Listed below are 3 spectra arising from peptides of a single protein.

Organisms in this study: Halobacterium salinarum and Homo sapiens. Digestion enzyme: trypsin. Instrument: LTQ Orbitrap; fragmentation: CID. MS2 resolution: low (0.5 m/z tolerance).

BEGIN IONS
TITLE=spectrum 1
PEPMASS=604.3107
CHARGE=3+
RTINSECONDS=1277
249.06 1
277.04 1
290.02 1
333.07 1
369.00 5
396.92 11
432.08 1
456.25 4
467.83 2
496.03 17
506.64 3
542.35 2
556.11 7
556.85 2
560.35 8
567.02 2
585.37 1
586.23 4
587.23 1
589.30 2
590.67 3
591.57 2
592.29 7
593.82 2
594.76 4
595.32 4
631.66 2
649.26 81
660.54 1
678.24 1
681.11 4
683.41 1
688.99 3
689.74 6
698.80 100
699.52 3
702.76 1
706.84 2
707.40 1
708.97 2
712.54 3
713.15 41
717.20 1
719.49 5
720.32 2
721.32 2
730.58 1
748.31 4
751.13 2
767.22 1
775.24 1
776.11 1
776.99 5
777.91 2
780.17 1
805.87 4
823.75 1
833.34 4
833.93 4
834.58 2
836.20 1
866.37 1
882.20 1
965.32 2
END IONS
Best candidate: EADVVVDATGHDAVVVSK 0.99
Labelled peaks: [(396.92, "b4-H2O"), (456.25, "y9^2"), (496.03, "b5-H2O"), (595.32, "b6-H2O"), (649.26, "y13^2"), (698.80, "y14^2"), (748.31, "y15^2"), (805.87, "y16^2")]

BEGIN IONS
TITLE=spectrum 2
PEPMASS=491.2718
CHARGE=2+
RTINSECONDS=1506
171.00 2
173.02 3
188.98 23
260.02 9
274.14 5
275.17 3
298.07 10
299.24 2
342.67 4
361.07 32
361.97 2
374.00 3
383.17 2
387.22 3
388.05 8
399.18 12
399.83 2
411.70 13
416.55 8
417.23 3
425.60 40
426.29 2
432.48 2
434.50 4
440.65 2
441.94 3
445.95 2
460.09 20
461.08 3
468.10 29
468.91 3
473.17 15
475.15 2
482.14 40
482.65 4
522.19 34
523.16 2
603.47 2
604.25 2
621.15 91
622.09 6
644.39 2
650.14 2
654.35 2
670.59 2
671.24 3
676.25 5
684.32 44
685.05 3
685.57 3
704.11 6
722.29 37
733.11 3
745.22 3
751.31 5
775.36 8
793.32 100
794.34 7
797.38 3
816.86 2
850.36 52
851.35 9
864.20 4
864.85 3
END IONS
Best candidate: VHDGLVTAGL 0.99
Labelled peaks: [(171.00, "y2-H2O"), (188.98, "y2"), (260.02, "y3"), (361.07, "y4"), (361.97, "y4 isotope"), (416.55, "b9-H2O^2"), (425.60, "b9^2"), (460.09, "y5"), (461.08, "y5 isotope"), (482.14, "precursor-H2O^2"), (522.19, "b5"), (523.16, "b5 isotope"), (621.15, "b6"), (622.09, "b6 isotope"), (722.29, "b7"), (745.22, "y8"), (775.36, "b8-H2O"), (793.32, "b8"), (794.34, "b8 isotope"), (850.36, "b9"), (851.35, "b9 isotope")]

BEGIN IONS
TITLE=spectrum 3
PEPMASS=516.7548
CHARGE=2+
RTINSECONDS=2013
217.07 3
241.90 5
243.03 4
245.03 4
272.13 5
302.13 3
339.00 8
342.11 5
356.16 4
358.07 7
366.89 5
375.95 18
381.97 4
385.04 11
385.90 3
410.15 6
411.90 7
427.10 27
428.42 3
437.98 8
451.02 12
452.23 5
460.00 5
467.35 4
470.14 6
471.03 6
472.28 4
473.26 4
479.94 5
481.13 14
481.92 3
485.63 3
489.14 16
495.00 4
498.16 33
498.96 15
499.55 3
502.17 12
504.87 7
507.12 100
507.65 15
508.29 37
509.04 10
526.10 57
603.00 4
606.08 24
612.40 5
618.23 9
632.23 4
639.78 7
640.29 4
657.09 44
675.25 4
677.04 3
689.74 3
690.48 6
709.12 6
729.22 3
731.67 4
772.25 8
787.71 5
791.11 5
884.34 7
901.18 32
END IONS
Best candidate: VAANAVMDEL 0.99
Labelled peaks: [(241.90, "b3"), (339.00, "b4-NH3"), (356.16, "b4"), (358.07, "y3-H2O"), (375.95, "y3"), (427.10, "b5"), (489.14, "y4-H2O"), (507.12, "y4"), (507.65, "precursor-H2O^2"), (509.04, "b6-NH3"), (526.10, "b6"), (606.08, "y5"), (657.09, "b7"), (677.04, "y6"), (772.25, "b8"), (791.11, "y7"), (901.18, "b9")]

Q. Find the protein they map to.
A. Thiamine thiazole synthase (thi4, Q9HMC7, Halobacterium salinarum).

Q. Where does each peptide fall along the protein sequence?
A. EADVVVDATGHDAVVVSK (172-189), VHDGLVTAGL (248-257), VAANAVMDEL (281-290).

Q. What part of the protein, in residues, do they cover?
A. Of the 310 residues in the protein, the peptides cover 38, or 12%.